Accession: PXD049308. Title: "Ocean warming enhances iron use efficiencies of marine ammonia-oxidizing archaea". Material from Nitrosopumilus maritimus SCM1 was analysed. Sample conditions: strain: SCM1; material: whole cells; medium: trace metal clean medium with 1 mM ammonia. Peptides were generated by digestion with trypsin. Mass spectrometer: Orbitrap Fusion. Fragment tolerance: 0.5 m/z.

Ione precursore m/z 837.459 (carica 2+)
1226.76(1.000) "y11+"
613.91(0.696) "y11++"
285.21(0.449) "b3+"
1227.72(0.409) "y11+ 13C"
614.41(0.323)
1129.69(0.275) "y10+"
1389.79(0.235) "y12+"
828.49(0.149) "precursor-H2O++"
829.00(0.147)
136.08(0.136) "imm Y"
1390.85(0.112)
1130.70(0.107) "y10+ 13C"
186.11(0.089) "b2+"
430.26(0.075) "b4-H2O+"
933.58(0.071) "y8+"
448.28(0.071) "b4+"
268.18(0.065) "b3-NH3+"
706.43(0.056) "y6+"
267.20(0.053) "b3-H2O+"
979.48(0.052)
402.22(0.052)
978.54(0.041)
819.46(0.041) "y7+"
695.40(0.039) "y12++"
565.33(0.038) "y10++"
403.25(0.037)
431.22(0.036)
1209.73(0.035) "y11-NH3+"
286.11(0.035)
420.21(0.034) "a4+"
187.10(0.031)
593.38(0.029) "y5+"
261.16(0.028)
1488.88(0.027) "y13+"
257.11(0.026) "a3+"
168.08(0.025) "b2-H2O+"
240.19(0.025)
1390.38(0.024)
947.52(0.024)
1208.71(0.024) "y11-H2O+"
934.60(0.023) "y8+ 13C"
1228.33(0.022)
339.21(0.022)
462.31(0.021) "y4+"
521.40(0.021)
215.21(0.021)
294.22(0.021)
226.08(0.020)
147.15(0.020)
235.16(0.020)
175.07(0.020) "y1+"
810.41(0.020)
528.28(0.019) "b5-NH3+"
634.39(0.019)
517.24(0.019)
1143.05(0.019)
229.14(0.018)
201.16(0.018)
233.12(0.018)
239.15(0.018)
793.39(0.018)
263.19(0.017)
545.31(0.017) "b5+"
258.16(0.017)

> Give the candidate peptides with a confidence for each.
QGVYPPVNILMSLSR
Match probability: 99%